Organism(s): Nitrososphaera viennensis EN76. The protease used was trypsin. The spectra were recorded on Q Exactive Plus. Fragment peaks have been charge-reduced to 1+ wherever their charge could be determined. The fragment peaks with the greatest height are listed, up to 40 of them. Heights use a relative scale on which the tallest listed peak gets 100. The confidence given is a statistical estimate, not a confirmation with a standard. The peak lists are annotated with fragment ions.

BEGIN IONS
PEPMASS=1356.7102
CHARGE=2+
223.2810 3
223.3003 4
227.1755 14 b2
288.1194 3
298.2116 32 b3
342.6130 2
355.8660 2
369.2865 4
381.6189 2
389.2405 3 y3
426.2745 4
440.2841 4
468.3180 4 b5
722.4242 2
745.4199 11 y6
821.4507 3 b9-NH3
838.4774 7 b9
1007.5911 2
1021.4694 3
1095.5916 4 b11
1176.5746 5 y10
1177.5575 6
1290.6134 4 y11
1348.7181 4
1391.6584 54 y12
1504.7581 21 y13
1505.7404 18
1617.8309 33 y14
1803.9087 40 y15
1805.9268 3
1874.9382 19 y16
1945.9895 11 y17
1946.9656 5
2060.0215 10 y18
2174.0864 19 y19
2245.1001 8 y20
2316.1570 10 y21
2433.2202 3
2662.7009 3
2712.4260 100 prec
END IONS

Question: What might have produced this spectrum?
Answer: LLAVAANNAAWLITNGVC[Carbamidomethyl]DRAELEK, probability 99%

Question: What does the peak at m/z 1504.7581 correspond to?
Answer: The signal at m/z 1504.7581 is annotated y13: the last 13 residues (ITNGVCDRAELEK), charge 1+.

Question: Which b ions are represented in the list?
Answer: b2, b3, b5, b9 and b11.